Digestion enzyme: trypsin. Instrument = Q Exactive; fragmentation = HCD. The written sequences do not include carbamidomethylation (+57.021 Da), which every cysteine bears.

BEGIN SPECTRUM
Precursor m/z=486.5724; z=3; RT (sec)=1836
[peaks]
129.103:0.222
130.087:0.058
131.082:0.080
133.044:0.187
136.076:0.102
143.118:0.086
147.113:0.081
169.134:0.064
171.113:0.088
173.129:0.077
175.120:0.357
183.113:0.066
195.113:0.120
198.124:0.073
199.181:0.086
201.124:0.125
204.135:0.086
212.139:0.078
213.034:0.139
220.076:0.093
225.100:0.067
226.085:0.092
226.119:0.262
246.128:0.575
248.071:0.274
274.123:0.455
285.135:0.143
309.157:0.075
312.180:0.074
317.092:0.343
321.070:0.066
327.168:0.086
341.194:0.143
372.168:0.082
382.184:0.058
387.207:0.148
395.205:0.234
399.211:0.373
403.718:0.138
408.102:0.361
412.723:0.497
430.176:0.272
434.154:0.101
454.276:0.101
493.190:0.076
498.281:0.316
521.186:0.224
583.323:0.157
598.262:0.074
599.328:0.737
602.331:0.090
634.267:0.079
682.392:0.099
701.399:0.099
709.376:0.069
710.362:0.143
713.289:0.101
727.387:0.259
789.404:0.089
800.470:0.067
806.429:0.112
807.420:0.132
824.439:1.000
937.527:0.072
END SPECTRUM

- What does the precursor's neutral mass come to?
  1456.695 Da, obtained as 3 × (m/z − 1.00728).

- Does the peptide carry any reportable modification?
  No modification to report.

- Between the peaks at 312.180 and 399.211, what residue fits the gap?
  The difference is 87.031, which corresponds to serine (S), residue mass 87.032.

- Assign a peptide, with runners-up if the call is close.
  SCCLIPQTVSHR
Est. probability: 0.99

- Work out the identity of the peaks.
    133.044 Imm-C(cam)
  173.129 int TV-CO
  175.120 y1
  183.113 int TV-H2O
  198.124 int PQ-CO
  201.124 int TV
  220.076 a2
  225.100 int SH
  226.119 int PQ
  246.128 int CL-CO
  248.071 b2
  274.123 int CL
  309.157 int PQT-H2O
  312.180 y2
  321.070 int CC
  327.168 int PQT
  382.184 y3-NH3
  387.207 int CLI
  399.211 y3
  403.718 y7-H2O^2+
  408.102 b3
  412.723 y7^2+
  434.154 int CCL
  493.190 a4
  498.281 y4
  521.186 b4
  599.328 y5
  634.267 b5
  709.376 y6-H2O
  710.362 y6-NH3
  727.387 y6
  806.429 y7-H2O
  807.420 y7-NH3
  824.439 y7
  937.527 y8

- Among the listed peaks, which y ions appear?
  y1, y2, y3, y4, y5, y6, y7 and y8.

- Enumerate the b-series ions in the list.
  b2, b3, b4 and b5.

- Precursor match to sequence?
  The expected m/z is 486.5711, making the error +2.6 ppm.

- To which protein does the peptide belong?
  Gamma-crystallin C (CRYGC, P07315), residues 78 to 89.